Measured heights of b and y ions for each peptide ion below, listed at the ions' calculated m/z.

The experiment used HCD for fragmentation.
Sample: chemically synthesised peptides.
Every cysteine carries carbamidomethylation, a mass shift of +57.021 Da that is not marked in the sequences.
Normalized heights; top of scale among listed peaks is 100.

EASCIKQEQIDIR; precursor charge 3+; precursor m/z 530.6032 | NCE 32
1) 175.12 <9.5> [y1]
2) 201.09 <6.1> [b2]
3) 258.66 <2.2> [y4++]
4) 288.20 <100.0> [y2]
5) 387.21 <0.8> [y6++]
6) 403.23 <31.9> [y3]
7) 515.29 <22.2> [y8++]
8) 516.31 <25.2> [y4]
9) 571.83 <11.0> [y9++]
10) 644.37 <20.7> [y5]
11) 651.85 <11.0> [y10++]
12) 689.33 <2.9> [b6]
13) 695.36 <26.0> [y11++]
14) 730.88 <5.6> [y12++]
15) 773.42 <16.0> [y6]
16) 817.39 <1.7> [b7]
17) 901.47 <18.2> [y7]
18) 1029.57 <7.7> [y8]
19) 1142.65 <1.1> [y9]

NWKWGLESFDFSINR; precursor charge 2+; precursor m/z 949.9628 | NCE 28
1) 175.12 <9.8> [y1]
2) 301.13 <33.7> [b2]
3) 429.22 <10.0> [b3]
4) 489.28 <12.0> [y4]
5) 615.30 <27.4> [b4]
6) 636.35 <27.1> [y5]
7) 785.41 <9.0> [b6]
8) 799.90 <77.1> [y13++]
9) 892.94 <12.8> [y14++]
10) 898.44 <14.1> [y7]
11) 914.45 <12.9> [b7]
12) 985.47 <25.0> [y8]
13) 1114.52 <35.9> [y9]
14) 1227.60 <14.2> [y10]
15) 1284.62 <73.9> [y11]
16) 1470.70 <100.0> [y12]

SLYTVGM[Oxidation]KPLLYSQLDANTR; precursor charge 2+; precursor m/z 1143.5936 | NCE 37
1) 201.12 <25.4> [b2]
2) 364.19 <14.6> [b3]
3) 461.25 <51.9> [y4]
4) 465.23 <9.9> [b4]
5) 689.36 <8.5> [y6]
6) 904.45 <12.8> [y8]
7) 1067.51 <19.2> [y9]
8) 1180.60 <16.4> [y10]
9) 1293.68 <9.1> [y11]
10) 1390.73 <100.0> [y12]
11) 1518.83 <14.0> [y13]

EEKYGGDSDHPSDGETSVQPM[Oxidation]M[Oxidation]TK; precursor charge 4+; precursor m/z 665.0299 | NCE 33
1) 147.11 <5.5> [y1]
2) 248.16 <3.9> [y2]
3) 259.09 <4.3> [b2]
4) 320.15 <21.0> [y5++]
5) 395.20 <7.8> [y3]
6) 535.21 <1.7> [b15+++]
7) 542.23 <4.8> [y4]
8) 550.25 <3.9> [b4]
9) 559.72 <2.2> [b10++]
10) 639.28 <100.0> [y5]
11) 709.28 <5.2> [b13++]
12) 737.79 <9.5> [b14++]
13) 767.34 <13.6> [y6]
14) 779.32 <5.5> [b7]
15) 802.31 <16.8> [b15++]
16) 838.87 <2.5> [y15++]
17) 852.83 <10.0> [b16++]
18) 866.41 <3.7> [y7]
19) 896.35 <19.7> [b17++]
20) 945.88 <4.3> [b18++]
21) 953.44 <2.9> [y8]
22) 1118.44 <5.7> [b10]

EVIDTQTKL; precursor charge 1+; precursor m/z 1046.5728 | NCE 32
1) 229.12 <100.0> [b2]
2) 260.20 <45.5> [y2]
3) 342.20 <24.7> [b3]
4) 361.24 <46.9> [y3]
5) 457.23 <35.3> [b4]
6) 489.30 <31.1> [y4]
7) 558.28 <40.6> [b5]
8) 590.35 <76.6> [y5]
9) 686.34 <23.3> [b6]
10) 705.38 <45.5> [y6]
11) 787.38 <27.3> [b7]
12) 818.46 <30.5> [y7]
13) 915.48 <11.0> [b8]
14) 917.53 <5.8> [y8]

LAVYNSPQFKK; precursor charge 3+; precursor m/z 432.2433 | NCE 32
1) 147.11 <25.3> [y1]
2) 185.13 <86.7> [b2]
3) 275.21 <16.7> [y2]
4) 284.20 <11.9> [b3]
5) 324.20 <16.7> [y5++]
6) 367.71 <10.4> [y6++]
7) 422.28 <25.5> [y3]
8) 424.73 <22.4> [y7++]
9) 447.26 <2.7> [b4]
10) 506.27 <100.0> [y8++]
11) 550.33 <6.9> [y4]
12) 555.80 <54.0> [y9++]
13) 561.30 <4.1> [b5]
14) 591.32 <43.3> [y10++]
15) 647.39 <69.3> [y5]
16) 734.42 <53.6> [y6]
17) 848.46 <78.3> [y7]
18) 1011.53 <52.1> [y8]

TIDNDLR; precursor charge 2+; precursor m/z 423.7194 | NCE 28
1) 175.12 <2.8> [y1]
2) 215.14 <12.0> [b2]
3) 288.20 <25.7> [y2]
4) 330.17 <1.1> [b3]
5) 373.20 <2.2> [y6++]
6) 403.23 <1.7> [y3]
7) 517.27 <12.2> [y4]
8) 559.24 <0.5> [b5]
9) 632.30 <100.0> [y5]
10) 745.38 <5.7> [y6]

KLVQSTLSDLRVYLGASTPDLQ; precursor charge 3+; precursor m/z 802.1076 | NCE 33
1) 147.08 <100.0> [y1]
2) 242.19 <6.5> [b2]
3) 260.16 <38.4> [y2]
4) 341.25 <12.6> [b3]
5) 375.19 <2.8> [y3]
6) 469.31 <2.6> [b4]
7) 472.24 <58.4> [y4]
8) 573.29 <5.9> [y5]
9) 621.36 <7.4> [b11++]
10) 657.39 <4.1> [b6]
11) 670.90 <5.7> [b12++]
12) 731.36 <1.8> [y7]
13) 752.43 <14.2> [b13++]
14) 770.48 <4.8> [b7]
15) 808.97 <13.2> [b14++]
16) 837.48 <18.6> [b15++]
17) 857.51 <2.1> [b8]
18) 873.00 <24.7> [b16++]
19) 916.52 <12.1> [b17++]
20) 967.04 <21.8> [b18++]
21) 972.54 <11.1> [b9]
22) 1073.08 <35.5> [b20++]
23) 1129.62 <3.5> [b21++]

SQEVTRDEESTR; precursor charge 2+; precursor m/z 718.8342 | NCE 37
1) 175.12 <75.0> [y1]
2) 216.10 <100.0> [b2]
3) 276.17 <8.3> [y2]
4) 345.14 <75.4> [b3]
5) 363.20 <56.3> [y3]
6) 444.21 <11.5> [b4]
7) 446.71 <8.3> [y7++]
8) 492.24 <35.4> [y4]
9) 497.23 <6.0> [y8++]
10) 546.77 <46.1> [y9++]
11) 611.29 <9.1> [y10++]
12) 621.28 <60.2> [y5]
13) 701.36 <13.1> [b6]
14) 736.31 <37.5> [y6]
15) 816.38 <44.5> [b7]
16) 945.43 <25.9> [b8]
17) 1074.47 <38.4> [b9]
18) 1161.50 <24.0> [b10]
19) 1262.55 <10.4> [b11]

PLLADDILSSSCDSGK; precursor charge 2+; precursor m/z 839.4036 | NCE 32
1) 147.11 <10.0> [y1]
2) 211.14 <100.0> [b2]
3) 291.17 <22.3> [y3]
4) 324.23 <39.9> [b3]
5) 395.27 <11.3> [b4]
6) 510.29 <11.7> [b5]
7) 566.22 <16.2> [y5]
8) 625.32 <22.5> [b6]
9) 653.26 <19.0> [y6]
10) 740.29 <25.6> [y7]
11) 827.32 <57.3> [y8]
12) 940.40 <45.7> [y9]
13) 1053.49 <15.6> [y10]
14) 1168.52 <16.9> [y11]
15) 1354.58 <32.0> [y13]
16) 1467.66 <21.9> [y14]

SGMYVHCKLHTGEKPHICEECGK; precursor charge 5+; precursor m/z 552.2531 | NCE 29
1) 145.06 <50.5> [b2]
2) 147.11 <19.4> [y1]
3) 204.13 <9.4> [y2]
4) 276.10 <9.0> [b3]
5) 364.16 <9.5> [y3]
6) 391.64 <10.5> [y6++]
7) 448.19 <11.7> [y7++]
8) 515.57 <11.4> [y13+++]
9) 561.25 <18.2> [y14+++]
10) 565.24 <21.2> [y9++]
11) 629.29 <8.0> [y10++]
12) 641.65 <14.6> [y16+++]
13) 694.99 <50.1> [y17+++]
14) 722.32 <24.9> [y12++]
15) 740.68 <100.0> [y18+++]
16) 772.85 <33.7> [y13++]
17) 773.70 <31.8> [y19+++]
18) 782.28 <25.9> [y6]
19) 828.05 <37.8> [y20+++]
20) 841.37 <27.8> [y14++]
21) 895.36 <13.5> [y7]
22) 963.42 <10.8> [b8]
23) 1129.48 <11.2> [y9]